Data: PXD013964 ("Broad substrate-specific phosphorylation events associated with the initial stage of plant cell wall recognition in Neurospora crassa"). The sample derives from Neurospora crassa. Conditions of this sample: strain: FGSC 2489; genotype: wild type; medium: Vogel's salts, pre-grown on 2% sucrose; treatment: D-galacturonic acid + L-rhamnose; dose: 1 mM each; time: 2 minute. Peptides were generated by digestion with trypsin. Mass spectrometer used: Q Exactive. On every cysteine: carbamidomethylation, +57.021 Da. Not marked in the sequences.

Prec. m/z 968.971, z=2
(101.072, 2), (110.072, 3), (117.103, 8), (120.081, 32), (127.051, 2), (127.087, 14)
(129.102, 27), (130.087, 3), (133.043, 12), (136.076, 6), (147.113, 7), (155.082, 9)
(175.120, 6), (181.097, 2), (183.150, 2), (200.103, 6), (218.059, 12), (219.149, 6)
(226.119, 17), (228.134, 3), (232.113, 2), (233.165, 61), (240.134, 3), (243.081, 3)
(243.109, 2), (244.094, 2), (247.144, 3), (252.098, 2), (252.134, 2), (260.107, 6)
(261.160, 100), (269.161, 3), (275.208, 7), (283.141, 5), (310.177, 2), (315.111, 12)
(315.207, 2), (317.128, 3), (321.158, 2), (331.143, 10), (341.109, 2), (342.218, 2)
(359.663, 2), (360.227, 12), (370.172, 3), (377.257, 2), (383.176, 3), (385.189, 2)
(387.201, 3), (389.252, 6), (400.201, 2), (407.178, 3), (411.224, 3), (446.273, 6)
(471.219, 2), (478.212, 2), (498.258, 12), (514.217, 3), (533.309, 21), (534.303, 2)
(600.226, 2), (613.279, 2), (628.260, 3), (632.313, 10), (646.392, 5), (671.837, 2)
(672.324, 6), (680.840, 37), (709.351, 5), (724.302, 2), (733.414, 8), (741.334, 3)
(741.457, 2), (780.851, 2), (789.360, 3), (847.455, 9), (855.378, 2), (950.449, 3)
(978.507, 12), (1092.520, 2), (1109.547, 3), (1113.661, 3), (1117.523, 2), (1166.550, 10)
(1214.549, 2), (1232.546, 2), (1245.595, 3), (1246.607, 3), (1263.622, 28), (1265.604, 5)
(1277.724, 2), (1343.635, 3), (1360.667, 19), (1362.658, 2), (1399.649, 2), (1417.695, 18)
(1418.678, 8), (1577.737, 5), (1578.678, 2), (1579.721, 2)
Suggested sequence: IFVCGPPGMMNSISGNKK
Assignment confidence: 0.99
Modified residues: only the fixed ones; Theoretical neutral mass: 1935.9369 Da; Intensity explained: 75%; Bonds covered: 15 of 17; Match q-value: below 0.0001; Source protein: NADH-cytochrome b5 reductase 2 (mcr-1, Q7SFY2); Protein positions: 301-318; Measured neutral mass: 1935.927 Da; Stretches of unproven order: I1-F2, P7-G8
Peak annotations: 120.081 immonium F, 127.087 GP-CO internal, 129.102 y1-H2O, 130.087 y1-NH3, 133.043 immonium C(cam), 147.113 y1, 155.082 GP internal, 218.059 CG internal, 219.149 FV-CO internal, 232.113 VC-CO internal, 233.165 a2, 247.144 FV internal, 252.134 GPP internal, 260.107 VC internal, 261.160 b2, 275.208 y2, 315.111 CGP internal, 317.128 VCG internal, 342.218 b3-H2O, 360.227 b3, 383.176 PPGM internal, 387.201 SGNK internal, 389.252 y3, 407.178 FVC internal, 446.273 y4, 514.217 PPGMM internal, 533.309 y5, 628.260 PPGMMN internal, 632.313 y12++, 646.392 y6, 671.837 y13-H2O++, 672.324 y13-NH3++, 680.840 y13++, 709.351 y14++, 733.414 y7, 780.851 y15-NH3++, 789.360 y15++, 847.455 y8, 978.507 y9, 1092.520 y10-NH3, 1109.547 y10, 1245.595 y12-H2O, 1246.607 y12-NH3, 1263.622 y12, 1343.635 y13-NH3, 1360.667 y13, 1417.695 y14, 1577.737 y15